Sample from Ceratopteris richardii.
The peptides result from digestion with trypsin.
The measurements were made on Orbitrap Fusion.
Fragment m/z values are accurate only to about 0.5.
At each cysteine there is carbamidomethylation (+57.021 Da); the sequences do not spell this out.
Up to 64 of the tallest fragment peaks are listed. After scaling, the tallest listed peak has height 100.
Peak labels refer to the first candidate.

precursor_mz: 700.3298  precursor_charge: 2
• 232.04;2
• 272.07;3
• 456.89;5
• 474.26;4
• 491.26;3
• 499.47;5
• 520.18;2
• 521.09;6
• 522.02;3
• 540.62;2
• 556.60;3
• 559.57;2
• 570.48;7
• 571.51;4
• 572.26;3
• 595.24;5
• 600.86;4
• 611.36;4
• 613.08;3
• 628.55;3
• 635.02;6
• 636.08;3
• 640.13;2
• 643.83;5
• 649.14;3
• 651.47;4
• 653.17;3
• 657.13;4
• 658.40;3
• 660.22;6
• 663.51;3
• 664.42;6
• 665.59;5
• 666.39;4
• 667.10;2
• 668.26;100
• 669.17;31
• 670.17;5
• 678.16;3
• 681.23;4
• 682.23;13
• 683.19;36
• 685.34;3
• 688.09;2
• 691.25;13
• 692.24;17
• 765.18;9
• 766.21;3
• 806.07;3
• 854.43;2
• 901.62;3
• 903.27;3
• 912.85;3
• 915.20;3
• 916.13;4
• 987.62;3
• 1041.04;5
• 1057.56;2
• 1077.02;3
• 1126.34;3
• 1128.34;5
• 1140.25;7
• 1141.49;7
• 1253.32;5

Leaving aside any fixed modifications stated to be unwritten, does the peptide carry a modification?
Yep: oxidation on M2.

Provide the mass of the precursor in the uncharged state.
1398.645 Da; that is (m/z − 1.00728) times 2.

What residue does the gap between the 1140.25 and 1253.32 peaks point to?
With a residue mass of 113.08, leucine or isoleucine (L/I) matches the gap of 113.07.

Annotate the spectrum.
765.18 → y7
635.02 → b5
1140.25 → b10
1253.32 → b11
691.25 → precursor-H2O^2+
636.08 → b5 isotope
766.21 → y7 isotope

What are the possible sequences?
SM(+15.99)REDGGYEVIK
Confidence: very strong

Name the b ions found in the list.
b5, b10 and b11.

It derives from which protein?
Glutamine synthetase (KP509_26G044000, A0A8T2RN05), residues 255 to 266.